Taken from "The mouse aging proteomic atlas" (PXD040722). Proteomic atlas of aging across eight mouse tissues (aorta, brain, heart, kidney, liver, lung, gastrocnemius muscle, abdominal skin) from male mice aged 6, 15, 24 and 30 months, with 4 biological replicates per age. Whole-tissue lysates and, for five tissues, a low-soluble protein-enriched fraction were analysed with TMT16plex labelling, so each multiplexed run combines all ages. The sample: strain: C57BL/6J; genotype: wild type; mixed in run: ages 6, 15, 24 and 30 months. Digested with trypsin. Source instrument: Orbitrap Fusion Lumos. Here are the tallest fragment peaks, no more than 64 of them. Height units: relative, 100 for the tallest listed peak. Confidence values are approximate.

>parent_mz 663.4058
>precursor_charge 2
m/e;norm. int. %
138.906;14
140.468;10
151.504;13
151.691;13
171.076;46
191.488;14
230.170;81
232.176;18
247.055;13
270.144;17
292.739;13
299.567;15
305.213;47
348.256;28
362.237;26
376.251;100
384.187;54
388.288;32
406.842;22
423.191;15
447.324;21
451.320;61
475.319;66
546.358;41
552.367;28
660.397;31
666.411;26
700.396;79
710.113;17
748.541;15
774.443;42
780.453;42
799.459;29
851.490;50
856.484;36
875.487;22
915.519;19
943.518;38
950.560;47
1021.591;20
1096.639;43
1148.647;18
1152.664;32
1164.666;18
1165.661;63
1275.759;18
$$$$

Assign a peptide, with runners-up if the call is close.
1) [+304.2071]-AVANNTK[+304.2071], secure

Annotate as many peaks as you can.
ion	m/z
y1+	451.320
y2+	552.367
y3+	666.411
y4+	780.453
y5+	851.490
y6+	950.560
b1+	376.251
b2+	475.319
b3+	546.358
b4+	660.397
b5+	774.443
b6+	875.487
a1+	348.256
a2+	447.324
intact tag	305.213